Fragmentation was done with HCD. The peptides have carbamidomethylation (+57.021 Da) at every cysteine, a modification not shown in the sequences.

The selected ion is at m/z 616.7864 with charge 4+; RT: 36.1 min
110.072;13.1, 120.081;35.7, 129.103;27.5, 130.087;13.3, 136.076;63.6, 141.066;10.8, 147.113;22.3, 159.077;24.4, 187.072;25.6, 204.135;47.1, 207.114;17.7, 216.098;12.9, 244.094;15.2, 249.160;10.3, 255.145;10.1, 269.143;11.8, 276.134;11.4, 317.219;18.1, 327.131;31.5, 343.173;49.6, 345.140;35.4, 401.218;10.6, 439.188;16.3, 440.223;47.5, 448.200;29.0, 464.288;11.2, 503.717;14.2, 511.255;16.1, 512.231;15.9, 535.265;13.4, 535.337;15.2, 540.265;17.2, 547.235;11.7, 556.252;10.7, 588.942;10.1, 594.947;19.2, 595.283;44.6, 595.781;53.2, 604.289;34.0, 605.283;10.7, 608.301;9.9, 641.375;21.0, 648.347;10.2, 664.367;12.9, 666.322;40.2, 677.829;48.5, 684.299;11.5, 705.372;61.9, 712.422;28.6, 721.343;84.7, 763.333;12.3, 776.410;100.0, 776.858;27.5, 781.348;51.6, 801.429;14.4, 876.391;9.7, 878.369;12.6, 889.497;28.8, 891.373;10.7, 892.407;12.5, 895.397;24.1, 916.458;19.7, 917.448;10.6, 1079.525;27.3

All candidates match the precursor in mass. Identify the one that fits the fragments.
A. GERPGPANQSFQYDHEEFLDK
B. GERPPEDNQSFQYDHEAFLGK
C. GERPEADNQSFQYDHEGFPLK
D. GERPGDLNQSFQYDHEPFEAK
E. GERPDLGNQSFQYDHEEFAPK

B
The b and y ions that match come to 5 for A, 22 for B, 4 for C, 4 for D and 4 for E.

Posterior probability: 99%
Identified fragments:
- 721.34: y12^2+
- 136.08: imm(Y)
- 595.78: y10-NH3^2+
- 781.35: b7
- 343.17: b3
- 677.83: y11^2+
- 440.22: b4
- 204.14: y2
- 595.28: y10-H2O^2+
- 666.32: b6
- 120.08: imm(F)
- 604.29: y10^2+
- 448.20: b8^2+
- 776.86: y13-NH3^2+
- 129.10: y1-H2O
- 1079.53: y9
- 187.07: b2
- 159.08: a2
- 895.40: b8
- 147.11: y1
- 916.46: y8
- 317.22: y3
- 540.27: y9^2+
- 512.23: b9^2+
- 801.43: y7
- 503.72: b9-NH3^2+
- 130.09: y1-NH3
- 110.07: imm(H)
- 664.37: y6
- 216.10: internal-QS
- 878.37: b8-NH3
- 763.33: b7-H2O
- 269.14: b5^2+
- 547.24: b10-NH3^2+
- 684.30: b12-H2O^2+
- 276.13: internal-FQ
- 464.29: y4
- 401.22: y7^2+